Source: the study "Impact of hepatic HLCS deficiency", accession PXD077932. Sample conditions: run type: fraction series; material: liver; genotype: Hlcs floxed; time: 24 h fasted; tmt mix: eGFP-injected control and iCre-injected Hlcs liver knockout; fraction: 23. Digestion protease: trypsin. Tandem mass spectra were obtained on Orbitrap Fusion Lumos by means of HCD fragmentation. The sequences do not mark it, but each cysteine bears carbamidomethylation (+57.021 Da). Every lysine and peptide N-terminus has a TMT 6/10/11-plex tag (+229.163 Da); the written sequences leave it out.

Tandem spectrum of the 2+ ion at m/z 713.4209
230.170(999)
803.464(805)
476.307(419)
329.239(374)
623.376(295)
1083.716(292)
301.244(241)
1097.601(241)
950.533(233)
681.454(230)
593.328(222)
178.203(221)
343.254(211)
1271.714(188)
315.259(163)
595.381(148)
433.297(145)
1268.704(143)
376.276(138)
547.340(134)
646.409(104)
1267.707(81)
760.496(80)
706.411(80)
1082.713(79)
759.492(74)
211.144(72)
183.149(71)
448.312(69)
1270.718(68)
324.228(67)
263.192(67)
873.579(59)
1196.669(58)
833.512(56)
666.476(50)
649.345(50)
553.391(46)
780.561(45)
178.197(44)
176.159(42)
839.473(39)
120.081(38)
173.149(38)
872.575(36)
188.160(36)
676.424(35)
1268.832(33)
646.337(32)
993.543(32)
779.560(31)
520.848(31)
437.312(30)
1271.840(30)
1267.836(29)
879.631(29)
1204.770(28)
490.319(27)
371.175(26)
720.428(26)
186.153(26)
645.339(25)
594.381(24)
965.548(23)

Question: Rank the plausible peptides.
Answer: VFFPLCGK
ID confidence: very high, 99%

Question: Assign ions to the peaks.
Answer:
y1 +K	376.28
y2 +G	433.30
y3 +C	593.33
y4 +L	706.41
y5 +P	803.46
y6 +F	950.53
y7 +F	1097.60
b1 +V	329.24
b2 +F	476.31
b3 +F	623.38
b4 +P	720.43
b5 +L	833.51
b6 +C	993.54
a1	301.24
a2	448.31
a3	595.38
a6	965.55
internal PL-28	183.15
internal PL	211.14
internal PLC	371.18
imm F	120.08
tag ion	230.17